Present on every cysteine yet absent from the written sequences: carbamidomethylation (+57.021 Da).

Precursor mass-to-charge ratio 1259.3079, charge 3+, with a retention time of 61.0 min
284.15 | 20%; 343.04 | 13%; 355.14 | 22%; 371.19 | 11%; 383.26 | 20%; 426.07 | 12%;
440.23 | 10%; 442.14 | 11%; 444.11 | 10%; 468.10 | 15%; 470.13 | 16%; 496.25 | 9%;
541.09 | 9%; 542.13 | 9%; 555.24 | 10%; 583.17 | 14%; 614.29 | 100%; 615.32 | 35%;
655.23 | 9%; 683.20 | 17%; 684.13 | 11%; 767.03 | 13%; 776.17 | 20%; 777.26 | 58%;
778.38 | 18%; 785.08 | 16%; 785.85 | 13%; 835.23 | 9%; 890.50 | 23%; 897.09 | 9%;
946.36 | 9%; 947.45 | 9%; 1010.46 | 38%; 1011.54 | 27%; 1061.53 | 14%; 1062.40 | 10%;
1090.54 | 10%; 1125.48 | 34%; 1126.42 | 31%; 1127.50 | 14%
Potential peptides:
#1 HM(+15.99)QNGVTLIDPMNTYISPDAVIGSDTVIYPGTVIK (0.90)
Modifications: oxidation on M2
Calculated mass: 3774.8848 Da
Share of listed intensity explained: 51%
Cleavages seen: 8 of 34
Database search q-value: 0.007
Protein: Bifunctional protein GlmU (glmU, P14192)
Location: 248-282
Species: Bacillus subtilis
Order taken from the database: H1-V6, T7-I9, P11-T14, Y15-D25, T26-V27, P30-K35
Annotated peaks: 614.29 is y6, 777.26 is y7, 890.50 is y8, 1090.54 is y10, 683.20 is b6, 1010.46 is b9, 1125.48 is b10, 785.08 is b14++, 655.23 is a6, 615.32 is y6 iso1, 778.38 is y7 iso1, 1011.54 is b9 iso1

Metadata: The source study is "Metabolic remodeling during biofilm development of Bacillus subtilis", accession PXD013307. In terms of species, the sample is from Bacillus subtilis subsp. subtilis NCIB 3610 = ATCC 6051 = DSM 10. The protease used was trypsin. Fragmentation type: HCD. Low-resolution MS/MS; allow 0.5 m/z on fragment masses.